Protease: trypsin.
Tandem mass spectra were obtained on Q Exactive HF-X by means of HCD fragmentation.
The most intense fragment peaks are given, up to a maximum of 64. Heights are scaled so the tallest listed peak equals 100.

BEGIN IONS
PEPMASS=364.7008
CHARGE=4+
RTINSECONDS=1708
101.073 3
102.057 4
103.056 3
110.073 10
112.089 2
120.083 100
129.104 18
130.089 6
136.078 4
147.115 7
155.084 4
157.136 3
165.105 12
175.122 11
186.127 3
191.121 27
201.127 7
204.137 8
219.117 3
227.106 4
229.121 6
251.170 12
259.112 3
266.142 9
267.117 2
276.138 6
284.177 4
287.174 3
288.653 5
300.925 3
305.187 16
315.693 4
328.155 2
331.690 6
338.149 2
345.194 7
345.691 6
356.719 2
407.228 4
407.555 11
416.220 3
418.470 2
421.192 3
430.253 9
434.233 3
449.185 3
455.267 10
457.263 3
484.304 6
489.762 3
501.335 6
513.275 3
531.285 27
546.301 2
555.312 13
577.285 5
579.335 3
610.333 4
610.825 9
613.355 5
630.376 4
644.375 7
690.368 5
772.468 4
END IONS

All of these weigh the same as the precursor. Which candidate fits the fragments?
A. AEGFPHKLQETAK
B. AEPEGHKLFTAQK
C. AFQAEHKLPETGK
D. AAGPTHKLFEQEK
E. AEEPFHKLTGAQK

Selected: C, AFQAEHKLPETGK. The b and y ion matches total 3 for A, 1 for B, 8 for C, 1 for D and 1 for E.

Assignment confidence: secure, 99%
Peak assignments:
immonium F: 120.083
y5: 531.285
a2: 191.121
y1-18: 129.104
y3: 305.187
y10^2+: 555.312
y8^2+: 455.267
immonium H: 110.073
y11-17^2+: 610.825
y2: 204.137
y1: 147.115
y6: 644.375
int FQ: 276.138
y1-17: 130.089
int PE: 227.106
immonium E: 102.057
y11-18^2+: 610.333
y7: 772.468
y4-18: 416.220
y5-18: 513.275
b2: 219.117
y2-18: 186.127
y4: 434.233
immonium Q: 101.073
y3-18: 287.174
y10-18^2+: 546.301
int PET: 328.155
int AEH: 338.149